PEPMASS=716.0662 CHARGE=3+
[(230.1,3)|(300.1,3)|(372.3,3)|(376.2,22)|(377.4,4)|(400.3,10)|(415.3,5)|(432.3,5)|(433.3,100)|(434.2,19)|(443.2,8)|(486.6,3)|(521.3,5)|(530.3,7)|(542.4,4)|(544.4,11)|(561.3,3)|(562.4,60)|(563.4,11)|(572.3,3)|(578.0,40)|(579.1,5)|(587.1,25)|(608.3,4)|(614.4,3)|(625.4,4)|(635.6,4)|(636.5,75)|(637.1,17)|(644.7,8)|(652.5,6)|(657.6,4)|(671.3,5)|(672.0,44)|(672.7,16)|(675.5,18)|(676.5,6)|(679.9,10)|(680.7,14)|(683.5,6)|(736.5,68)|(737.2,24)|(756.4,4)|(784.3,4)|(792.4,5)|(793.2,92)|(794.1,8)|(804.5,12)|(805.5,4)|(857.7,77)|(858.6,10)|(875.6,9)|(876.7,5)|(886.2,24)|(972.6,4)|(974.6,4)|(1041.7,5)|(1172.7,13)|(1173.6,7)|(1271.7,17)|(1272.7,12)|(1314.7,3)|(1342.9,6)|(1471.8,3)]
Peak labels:
372.3  a2
376.2  y1
377.4  y1 iso1
400.3  b2
415.3  y2-H2O
433.3  y2
434.2  y2 iso1
521.3  b8-H2O(2+)
530.3  b8(2+)
544.4  y8(2+) or y3-H2O
562.4  y3
563.4  y3 iso1
578.0  b9-H2O(2+)
587.1  b9(2+)
608.3  b4-NH3
625.4  b4
636.5  b10(2+)
672.0  b11(2+)
675.5  y4
676.5  y4 iso1
736.5  b12(2+)
756.4  b5
793.2  b13(2+)
804.5  y5
805.5  y5 iso1
857.7  b14(2+)
875.6  y6
876.7  y6 iso1
886.2  b15(2+)
972.6  b7
974.6  y7
1172.7  b9
1173.6  b9 iso1
1271.7  b10
1272.7  b10 iso1
1471.8  b12
Proposed peptides:
* [+229.1629]-GLPQMTDSLVAELEGK[+229.1629] (0.99)
Monoisotopic mass: 2145.1757 Da | Precursor mass error: +0.5 ppm | Share of listed intensity explained: 81% | Backbone bonds with an ion: 12 of 15 | Order not shown by the fragments: G1-L2, P3-Q4, T6-D7

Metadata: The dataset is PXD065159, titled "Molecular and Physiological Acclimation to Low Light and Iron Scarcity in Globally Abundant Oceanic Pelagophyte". Sample origin: Pelagomonas calceolata. Conditions of this sample: strain: CCMP1756; material: cells; medium: Aquil synthetic seawater; mixed conditions: iron replete, deplete and resupply at high and low light, day and night, plus pooled reference; fraction: 9. The digesting enzyme was trypsin. Instrument: LTQ Orbitrap Velos; fragmentation: CID. Fragment m/z values are accurate only to about 0.5.